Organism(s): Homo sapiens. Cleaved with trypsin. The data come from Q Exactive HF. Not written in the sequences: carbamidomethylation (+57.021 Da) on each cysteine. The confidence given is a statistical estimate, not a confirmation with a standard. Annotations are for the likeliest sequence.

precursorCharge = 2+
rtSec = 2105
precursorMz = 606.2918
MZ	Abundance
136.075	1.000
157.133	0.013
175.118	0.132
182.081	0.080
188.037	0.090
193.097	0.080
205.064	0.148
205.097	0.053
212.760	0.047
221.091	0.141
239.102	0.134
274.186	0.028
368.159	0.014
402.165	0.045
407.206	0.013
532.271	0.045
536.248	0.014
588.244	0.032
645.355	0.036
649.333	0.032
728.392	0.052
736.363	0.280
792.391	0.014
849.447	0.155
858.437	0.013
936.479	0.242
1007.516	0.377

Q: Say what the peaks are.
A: 175.118 = y1 +R, 407.206 = y3 +TM, 536.248 = y4 +E, 649.333 = y5 +L, 736.363 = y6 +S, 849.447 = y7 +L, 936.479 = y8 +S, 1007.516 = y9 +A, 205.064 = b2 +GM(ox)

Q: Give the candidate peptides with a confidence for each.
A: GM(ox)ASLSLETMR
Probability: 99%
Also possible: none in contention

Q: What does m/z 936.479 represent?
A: The ion y8 gives the peak at m/z 936.479; it corresponds to the last 8 residues (SLSLETMR), charge 1+.

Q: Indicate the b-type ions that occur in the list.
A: b2.

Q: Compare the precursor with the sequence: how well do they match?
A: theoretical_mz=606.2916; error=+0.4 ppm.

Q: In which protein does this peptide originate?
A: Ameloblastin (AMBN, Q9NP70), residues 38 to 48.